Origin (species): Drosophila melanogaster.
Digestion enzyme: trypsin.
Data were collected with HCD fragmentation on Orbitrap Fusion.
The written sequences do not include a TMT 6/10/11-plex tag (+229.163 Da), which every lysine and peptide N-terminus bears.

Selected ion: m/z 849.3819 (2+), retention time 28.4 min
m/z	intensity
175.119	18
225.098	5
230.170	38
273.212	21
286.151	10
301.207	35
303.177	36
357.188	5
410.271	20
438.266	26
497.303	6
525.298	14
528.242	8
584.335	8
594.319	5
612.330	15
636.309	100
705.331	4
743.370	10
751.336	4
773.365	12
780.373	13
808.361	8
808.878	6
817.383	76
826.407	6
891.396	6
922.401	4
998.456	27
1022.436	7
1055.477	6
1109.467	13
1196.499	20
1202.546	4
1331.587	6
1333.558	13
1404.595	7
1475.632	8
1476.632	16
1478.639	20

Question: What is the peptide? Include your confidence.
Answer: AHSSMM(+15.99)GDGFEQR
Assignment confidence: 90%
Alternatives: AHSSM(+15.99)MGDGFEQR - 5%
Same sequence; the site is what is uncertain.

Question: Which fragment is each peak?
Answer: {"175.119": "y1", "303.177": "y2", "636.309": "y5", "751.336": "y6", "808.361": "y7", "301.207": "b1", "438.266": "b2", "525.298": "b3", "612.330": "b4", "743.370": "b5", "286.151": "y2-NH3", "891.396": "y8-CH4SO", "1022.436": "y9-CH4SO", "1109.467": "y10-CH4SO", "1196.499": "y11-CH4SO", "1333.558": "y12-CH4SO", "594.319": "b4-H2O", "826.407": "b6-CH4SO", "998.456": "b8-CH4SO", "1055.477": "b9-CH4SO", "1202.546": "b10-CH4SO", "1331.587": "b11-CH4SO", "273.212": "a1", "410.271": "a2", "497.303": "a3", "584.335": "a4", "817.383": "prec-CH4SO^2+", "225.098": "int(HS)", "230.170": "tag ion"}

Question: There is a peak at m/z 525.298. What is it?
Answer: That peak, m/z 525.298, is b3: the first 3 residues (AHS), charge 1+.

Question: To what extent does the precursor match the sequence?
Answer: That is an error of -0.5 ppm, since the calculated m/z is 849.3823.